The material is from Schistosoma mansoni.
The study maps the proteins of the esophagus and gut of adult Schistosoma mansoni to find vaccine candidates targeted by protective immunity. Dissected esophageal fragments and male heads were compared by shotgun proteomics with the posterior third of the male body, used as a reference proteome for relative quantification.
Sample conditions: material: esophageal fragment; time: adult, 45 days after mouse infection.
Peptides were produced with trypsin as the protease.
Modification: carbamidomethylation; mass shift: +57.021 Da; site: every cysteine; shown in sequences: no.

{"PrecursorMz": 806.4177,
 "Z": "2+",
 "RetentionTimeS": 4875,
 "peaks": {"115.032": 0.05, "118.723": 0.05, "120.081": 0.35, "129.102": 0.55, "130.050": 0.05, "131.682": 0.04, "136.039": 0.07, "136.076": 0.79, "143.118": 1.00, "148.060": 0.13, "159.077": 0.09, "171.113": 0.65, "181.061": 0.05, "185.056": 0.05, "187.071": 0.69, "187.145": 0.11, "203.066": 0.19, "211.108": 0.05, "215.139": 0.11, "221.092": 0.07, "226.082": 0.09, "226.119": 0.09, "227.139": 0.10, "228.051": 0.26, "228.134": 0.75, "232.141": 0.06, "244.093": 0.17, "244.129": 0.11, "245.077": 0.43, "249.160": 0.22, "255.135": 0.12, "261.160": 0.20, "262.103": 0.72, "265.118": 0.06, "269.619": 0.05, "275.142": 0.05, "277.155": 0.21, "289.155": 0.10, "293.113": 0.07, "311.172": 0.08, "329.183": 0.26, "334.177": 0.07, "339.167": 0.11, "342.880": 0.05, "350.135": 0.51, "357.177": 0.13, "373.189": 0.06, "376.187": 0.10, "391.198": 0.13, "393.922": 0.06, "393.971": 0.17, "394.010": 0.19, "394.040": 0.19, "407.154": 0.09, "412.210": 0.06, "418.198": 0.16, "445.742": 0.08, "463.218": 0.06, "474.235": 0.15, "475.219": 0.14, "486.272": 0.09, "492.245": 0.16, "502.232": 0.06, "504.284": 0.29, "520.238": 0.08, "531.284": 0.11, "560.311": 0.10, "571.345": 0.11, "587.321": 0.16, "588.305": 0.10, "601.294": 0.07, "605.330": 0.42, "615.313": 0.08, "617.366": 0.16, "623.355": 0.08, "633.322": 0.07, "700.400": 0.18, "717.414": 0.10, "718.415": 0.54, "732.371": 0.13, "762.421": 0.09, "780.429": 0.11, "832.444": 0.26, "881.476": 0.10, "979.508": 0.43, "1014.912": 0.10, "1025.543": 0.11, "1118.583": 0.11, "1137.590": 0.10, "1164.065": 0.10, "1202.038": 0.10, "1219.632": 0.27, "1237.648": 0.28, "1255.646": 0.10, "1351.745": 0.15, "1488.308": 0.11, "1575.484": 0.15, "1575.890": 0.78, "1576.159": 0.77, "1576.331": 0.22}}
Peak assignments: 143.118 = a2, 136.076 = imm(Y), 228.134 = b3, 262.103 = y2, 171.113 = b2, 350.135 = internal GEY, 245.077 = y2-NH3, 979.508 = y8, 605.330 = a6, 120.081 = imm(F), 504.284 = internal LFDK, 1237.648 = b11, 1219.632 = b11-H2O, 832.444 = y7, 329.183 = a4, 244.093 = y2-H2O, 492.245 = a5, 357.177 = b4, 148.060 = y1, 391.198 = internal FDK, 1118.583 = b10-H2O, 339.167 = b4-H2O, 376.187 = internal LFD, 1255.646 = y10, 717.414 = y6, 520.238 = b5, 615.313 = b6-H2O, 633.322 = b6, 463.218 = internal LGEY, 502.232 = b5-H2O, 130.050 = y1-H2O
ID: GLGEYLFDKLTLNE (99%)
Modified residues: none
Chemical formula: C74H114N16O24
Calculated mass: 1610.8192 Da
Precursor mass error: +1.0 ppm
Share of listed intensity explained: 47%
Stretches of unproven order: G1-L2, K9-T11